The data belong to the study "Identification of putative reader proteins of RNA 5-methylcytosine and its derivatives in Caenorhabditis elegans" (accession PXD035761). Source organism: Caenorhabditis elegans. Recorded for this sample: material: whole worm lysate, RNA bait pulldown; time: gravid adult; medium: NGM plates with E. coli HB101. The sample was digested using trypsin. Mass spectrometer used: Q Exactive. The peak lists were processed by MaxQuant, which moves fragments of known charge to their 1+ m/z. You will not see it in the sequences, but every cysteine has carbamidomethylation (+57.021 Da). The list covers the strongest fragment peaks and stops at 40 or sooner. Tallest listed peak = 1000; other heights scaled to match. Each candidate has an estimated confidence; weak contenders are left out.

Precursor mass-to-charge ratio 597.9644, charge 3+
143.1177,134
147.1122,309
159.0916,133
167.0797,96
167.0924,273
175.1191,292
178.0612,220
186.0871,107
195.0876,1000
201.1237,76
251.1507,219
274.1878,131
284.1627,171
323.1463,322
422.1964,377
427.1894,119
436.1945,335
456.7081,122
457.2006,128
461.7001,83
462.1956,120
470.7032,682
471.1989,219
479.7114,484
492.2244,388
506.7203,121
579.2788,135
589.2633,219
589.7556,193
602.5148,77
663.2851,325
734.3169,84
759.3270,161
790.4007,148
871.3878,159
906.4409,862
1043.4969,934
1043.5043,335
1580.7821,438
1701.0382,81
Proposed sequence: GHQVDVLHGDMTVVER
Assignment confidence: fairly confident
Chemical formula: C75H122N24O25S
Monoisotopic mass: 1790.8734 Da
Error: -1.1 ppm
Cleavages seen: 5 of 15
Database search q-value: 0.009
Source protein: RNA helicase (ddx-19, Q22308)
Protein positions: 888-903
Protein's organism: Caenorhabditis elegans
Precursor neutral mass: 1790.871 Da
Explained peaks: 175.1191 y(1), 906.4409 y(8), 1043.4969 y(9), 195.0876 b(2), 323.1463 b(3), 1580.7821 y(14)-NH3, 790.4007 y(14)-H2O(2+), 167.0924 a(2)